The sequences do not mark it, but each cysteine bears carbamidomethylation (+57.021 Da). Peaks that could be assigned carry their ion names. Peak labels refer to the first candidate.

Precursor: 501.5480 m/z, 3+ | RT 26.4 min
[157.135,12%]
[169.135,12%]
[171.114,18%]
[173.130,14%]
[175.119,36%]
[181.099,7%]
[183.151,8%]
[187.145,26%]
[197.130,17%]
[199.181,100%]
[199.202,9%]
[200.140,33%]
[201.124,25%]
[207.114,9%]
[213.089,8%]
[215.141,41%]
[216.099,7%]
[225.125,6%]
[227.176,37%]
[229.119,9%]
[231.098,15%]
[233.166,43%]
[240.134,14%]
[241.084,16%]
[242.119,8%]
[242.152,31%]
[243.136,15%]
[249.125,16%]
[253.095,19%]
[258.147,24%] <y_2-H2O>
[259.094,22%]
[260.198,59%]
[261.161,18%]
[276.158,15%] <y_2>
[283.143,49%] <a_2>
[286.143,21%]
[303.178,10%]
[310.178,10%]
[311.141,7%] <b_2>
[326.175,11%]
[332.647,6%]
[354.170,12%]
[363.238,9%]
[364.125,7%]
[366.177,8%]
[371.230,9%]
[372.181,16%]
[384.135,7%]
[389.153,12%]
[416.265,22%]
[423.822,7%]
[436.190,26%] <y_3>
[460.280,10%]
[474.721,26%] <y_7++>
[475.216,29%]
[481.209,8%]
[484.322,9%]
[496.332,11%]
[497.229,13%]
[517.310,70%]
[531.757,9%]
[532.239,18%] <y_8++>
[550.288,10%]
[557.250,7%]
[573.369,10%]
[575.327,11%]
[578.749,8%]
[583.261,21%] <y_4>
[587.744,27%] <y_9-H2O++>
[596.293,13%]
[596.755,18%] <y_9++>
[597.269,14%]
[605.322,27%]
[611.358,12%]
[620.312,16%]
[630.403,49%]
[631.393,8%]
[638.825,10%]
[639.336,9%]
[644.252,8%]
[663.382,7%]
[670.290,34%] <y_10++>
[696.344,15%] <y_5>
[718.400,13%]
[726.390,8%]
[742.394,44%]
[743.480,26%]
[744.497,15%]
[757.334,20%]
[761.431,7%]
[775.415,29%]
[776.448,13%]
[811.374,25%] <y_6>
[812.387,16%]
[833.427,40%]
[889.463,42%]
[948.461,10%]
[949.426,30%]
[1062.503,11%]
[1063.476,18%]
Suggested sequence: YFEDHDLFCEK (prob. 0.99)
Calculated mass: 1501.6184 Da | Matched intensity: 16% | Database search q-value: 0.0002 | Order not shown by the fragments: E10-K11
Looks chimeric with: EELLTLQR, charge 2, m/z 501.29; its peaks: y_1 (175.119) | b_2 (259.094) | y_2 (303.178) | b_3 (372.181) | y_3 (416.265) | y_4 (517.310) | y_5 (630.403) | y_6 (743.480)

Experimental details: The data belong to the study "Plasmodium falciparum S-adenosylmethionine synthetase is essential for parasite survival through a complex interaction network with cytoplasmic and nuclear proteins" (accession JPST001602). Recorded for this sample: organism: Plasmodium falciparum; strain: NF54; extract: streptavidin pull-down of biotinylated proteins; method: nanoLC-MS/MS Orbitrap Exploris 480 DDA positive mode. Peptides were produced with trypsin as the protease. Which fragmentation method? HCD.